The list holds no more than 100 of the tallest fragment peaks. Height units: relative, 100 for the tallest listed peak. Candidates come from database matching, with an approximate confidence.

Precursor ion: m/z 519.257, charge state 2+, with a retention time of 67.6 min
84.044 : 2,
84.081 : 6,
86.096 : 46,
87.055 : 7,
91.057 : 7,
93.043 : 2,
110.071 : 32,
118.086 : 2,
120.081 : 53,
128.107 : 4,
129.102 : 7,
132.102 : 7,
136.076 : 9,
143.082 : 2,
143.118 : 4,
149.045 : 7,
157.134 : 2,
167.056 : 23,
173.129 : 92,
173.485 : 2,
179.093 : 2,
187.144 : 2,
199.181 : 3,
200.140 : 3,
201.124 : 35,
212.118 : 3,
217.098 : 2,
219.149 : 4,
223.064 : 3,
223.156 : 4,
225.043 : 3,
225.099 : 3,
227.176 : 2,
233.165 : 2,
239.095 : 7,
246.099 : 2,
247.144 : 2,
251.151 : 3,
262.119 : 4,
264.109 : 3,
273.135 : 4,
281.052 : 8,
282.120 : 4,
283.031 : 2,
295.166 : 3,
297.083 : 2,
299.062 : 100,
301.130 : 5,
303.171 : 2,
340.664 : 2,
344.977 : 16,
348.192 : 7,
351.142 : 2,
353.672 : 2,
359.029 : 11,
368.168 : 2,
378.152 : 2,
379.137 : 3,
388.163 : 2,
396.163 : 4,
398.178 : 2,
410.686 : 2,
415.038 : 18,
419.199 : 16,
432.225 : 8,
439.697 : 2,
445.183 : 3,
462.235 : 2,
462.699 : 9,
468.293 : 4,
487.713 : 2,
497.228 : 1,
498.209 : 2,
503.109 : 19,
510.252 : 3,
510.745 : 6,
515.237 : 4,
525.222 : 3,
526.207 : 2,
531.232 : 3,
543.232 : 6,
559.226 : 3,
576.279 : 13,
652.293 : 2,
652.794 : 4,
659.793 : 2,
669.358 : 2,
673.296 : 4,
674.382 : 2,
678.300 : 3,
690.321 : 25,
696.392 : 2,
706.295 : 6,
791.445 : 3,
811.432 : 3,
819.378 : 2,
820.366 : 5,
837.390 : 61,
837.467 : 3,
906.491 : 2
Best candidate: SLFNGSHYL
Assignment confidence: almost certain
Mods: none | Molecular formula: C48H68N12O14 | Calculated mass: 1036.4978 Da | Explained intensity: 55% | Cleavages seen: 6 of 8 | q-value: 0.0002 | Protein: PMS1 protein homolog 1 (PMS1, P54277) | Location: 781-789 | Organism: Homo sapiens | Observed mass: 1036.499 Da
What each peak is:
173.13,a2
837.39,y7
120.08,immonium F
86.10,immonium L/I
201.12,b2
110.07,immonium H
690.32,y6
419.20,y7^2
576.28,y5
136.08,immonium Y
432.23,y3
87.06,immonium N
348.19,b3
132.10,y1
510.75,precursor-NH3^2
820.37,y7-NH3
301.13,int. HY
673.30,y6-NH3
273.14,int. HY-CO
262.12,int. FN
282.12,int. GSH
396.16,int. NGSH
295.17,y2
225.10,int. SH
264.11,int. GSH-H2O
510.25,precursor-H2O^2
445.18,int. GSHY
819.38,y7-H2O
462.24,b4
410.69,y7-NH3^2
388.16,int. SHY

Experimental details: The sample derives from Homo sapiens. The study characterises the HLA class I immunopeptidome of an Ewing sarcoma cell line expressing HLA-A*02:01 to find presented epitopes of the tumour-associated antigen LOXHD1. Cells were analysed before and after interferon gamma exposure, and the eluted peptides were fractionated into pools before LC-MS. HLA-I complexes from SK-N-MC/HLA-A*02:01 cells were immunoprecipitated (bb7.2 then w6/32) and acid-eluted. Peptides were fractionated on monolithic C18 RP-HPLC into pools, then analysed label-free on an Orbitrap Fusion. Recorded for this sample: run type: fraction series; strain: SK-N-MC expressing HLA-A*02:01; material: cells; health: Ewing sarcoma; treatment: interferon gamma; dose: 100 IU/mL; time: 24 h; extract: HLA class I peptides (bb7.2 immunoprecipitation); fraction: 4. Digestion protocol: none (no protease). Fragmentation by HCD; spectra measured on Orbitrap Fusion.